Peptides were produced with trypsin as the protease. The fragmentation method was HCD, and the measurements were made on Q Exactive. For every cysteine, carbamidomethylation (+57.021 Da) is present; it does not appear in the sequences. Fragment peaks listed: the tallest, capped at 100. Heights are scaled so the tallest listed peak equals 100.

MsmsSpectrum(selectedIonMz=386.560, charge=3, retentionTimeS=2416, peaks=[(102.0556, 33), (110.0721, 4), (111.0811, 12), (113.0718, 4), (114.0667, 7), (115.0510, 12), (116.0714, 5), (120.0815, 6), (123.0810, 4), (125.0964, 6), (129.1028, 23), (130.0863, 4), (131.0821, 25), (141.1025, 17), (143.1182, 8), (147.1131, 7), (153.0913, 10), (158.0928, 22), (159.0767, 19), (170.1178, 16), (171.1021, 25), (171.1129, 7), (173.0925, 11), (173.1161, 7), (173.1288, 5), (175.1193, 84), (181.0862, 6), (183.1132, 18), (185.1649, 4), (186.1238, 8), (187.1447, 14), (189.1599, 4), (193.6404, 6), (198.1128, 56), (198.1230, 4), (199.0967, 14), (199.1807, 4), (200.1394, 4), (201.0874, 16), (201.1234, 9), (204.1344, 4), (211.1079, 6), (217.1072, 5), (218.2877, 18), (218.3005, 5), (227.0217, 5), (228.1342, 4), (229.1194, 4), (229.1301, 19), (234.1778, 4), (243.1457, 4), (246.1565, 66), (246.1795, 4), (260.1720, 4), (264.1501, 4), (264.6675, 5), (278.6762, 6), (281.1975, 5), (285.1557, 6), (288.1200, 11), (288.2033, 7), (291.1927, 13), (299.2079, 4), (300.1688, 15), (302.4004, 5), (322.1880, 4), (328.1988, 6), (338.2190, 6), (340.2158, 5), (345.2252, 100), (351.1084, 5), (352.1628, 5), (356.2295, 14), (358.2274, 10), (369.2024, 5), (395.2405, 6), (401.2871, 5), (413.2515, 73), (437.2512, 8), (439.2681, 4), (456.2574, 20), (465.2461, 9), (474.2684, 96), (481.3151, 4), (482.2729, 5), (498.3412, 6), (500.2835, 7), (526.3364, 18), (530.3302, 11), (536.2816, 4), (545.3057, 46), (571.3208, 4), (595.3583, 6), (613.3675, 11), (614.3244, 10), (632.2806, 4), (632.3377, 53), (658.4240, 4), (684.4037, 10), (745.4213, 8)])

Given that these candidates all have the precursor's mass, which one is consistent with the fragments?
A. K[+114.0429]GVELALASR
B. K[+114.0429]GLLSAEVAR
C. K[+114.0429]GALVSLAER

Final answer: B, K[+114.0429]GLLSAEVAR.

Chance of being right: 99%
Peak annotations: E immonium at 102.0556; SA-28 internal at 131.0821; GL-28 internal at 143.1182; y1-17 at 158.0928; SA internal at 159.0767; GL internal at 171.1129; AE-28 internal at 173.0925; y3^2+ at 173.1161; LS-28 internal at 173.1288; y1 at 175.1193; LS-18 internal at 183.1132; b3-18^2+ at 198.1230; AE internal at 201.0874; LS internal at 201.1234; EV-18 internal at 211.1079; EV internal at 229.1194; y2-17 at 229.1301; y2 at 246.1565; y5-18^2+ at 264.1501; SAE internal at 288.1200; b2 at 300.1688; y3-17 at 328.1988; y3 at 345.2252; b3-18 at 395.2405; b3 at 413.2515; y4-18 at 456.2574; y4 at 474.2684; a4 at 498.3412; b4 at 526.3364; y5 at 545.3057; b5-18 at 595.3583; b5 at 613.3675; y6-18 at 614.3244; y6 at 632.3377; b6 at 684.4037; y7 at 745.4213